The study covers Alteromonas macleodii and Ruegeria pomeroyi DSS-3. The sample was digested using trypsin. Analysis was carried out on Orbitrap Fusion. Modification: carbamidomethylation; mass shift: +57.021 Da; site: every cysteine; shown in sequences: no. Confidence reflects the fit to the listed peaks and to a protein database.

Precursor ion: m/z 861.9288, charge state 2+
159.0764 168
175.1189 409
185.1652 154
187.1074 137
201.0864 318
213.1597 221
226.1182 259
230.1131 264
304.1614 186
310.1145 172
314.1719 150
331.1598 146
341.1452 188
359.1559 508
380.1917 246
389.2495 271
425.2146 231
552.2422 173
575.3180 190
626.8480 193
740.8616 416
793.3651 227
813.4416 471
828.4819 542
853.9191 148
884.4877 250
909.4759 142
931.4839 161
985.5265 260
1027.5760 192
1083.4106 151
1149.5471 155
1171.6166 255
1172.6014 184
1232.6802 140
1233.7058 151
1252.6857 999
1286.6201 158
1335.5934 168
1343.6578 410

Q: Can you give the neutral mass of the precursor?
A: The neutral mass is 1721.843 Da, from (m/z − 1.00728) × 2.

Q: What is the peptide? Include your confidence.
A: LEHGDWTAPALVEER - almost certain

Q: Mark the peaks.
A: y1 = 175.1189; y2 = 304.1614; y7 = 813.4416; y8 = 884.4877; y9 = 985.5265; y10 = 1171.6166; y11 = 1286.6201; y12 = 1343.6578; y13^2+ = 740.8616; b3 = 380.1917; b5 = 552.2422; HGD internal = 310.1145
Probably mixed in: SAAELPQAQPLQETLK/2 at m/z 862.46, with b2 = 159.0764; b3 = 230.1131; b4 = 359.1559; y7 = 828.4819; y9 = 1027.5760; y11 = 1252.6857